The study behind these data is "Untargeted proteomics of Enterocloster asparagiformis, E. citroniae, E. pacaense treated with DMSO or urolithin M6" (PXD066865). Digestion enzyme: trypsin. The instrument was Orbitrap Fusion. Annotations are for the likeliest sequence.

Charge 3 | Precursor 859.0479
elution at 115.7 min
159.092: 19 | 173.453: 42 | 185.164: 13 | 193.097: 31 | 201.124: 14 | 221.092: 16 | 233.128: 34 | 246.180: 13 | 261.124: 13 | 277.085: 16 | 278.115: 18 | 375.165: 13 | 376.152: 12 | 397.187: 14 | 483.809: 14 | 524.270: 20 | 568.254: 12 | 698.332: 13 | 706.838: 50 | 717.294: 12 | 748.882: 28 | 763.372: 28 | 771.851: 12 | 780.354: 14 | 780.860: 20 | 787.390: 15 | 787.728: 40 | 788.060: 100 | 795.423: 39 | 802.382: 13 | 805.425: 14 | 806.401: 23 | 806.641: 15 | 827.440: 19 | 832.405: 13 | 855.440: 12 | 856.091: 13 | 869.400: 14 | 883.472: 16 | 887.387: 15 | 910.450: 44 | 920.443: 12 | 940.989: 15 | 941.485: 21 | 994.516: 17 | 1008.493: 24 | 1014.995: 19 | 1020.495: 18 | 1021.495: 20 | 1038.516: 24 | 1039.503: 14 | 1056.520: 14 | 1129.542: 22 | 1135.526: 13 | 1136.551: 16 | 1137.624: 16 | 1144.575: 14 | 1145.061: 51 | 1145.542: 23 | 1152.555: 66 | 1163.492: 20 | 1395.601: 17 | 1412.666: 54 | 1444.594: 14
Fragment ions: 193.097 a2; 221.092 b2; 246.180 y2; 278.115 b3; 375.165 internal PYN; 376.152 internal VEM[+15.9949]; 524.270 y4; 698.332 y12-17^2; 706.838 y12^2; 717.294 b6; 771.851 y13-17^2; 780.354 y13^2; 780.860 y13^2+i; 795.423 y7; 887.387 b8; 910.450 y8; 1020.495 y9-18; 1021.495 y9-17; 1038.516 y9; 1135.526 y10-17; 1152.555 y10; 1412.666 y12
Sequence: GYGFEYAVEM[+15.9949]PYNQDGTIDYVK, 0.99
Formula: C117H163N25O39S
Monoisotopic mass: 2574.1261 Da
Bond coverage: 12 of 21
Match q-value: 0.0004
Protein: Glyoxylate carboligase (ABID13_002831, A0AA41K554)
Species: Enterocloster citroniae
Precursor neutral mass: 2574.122 Da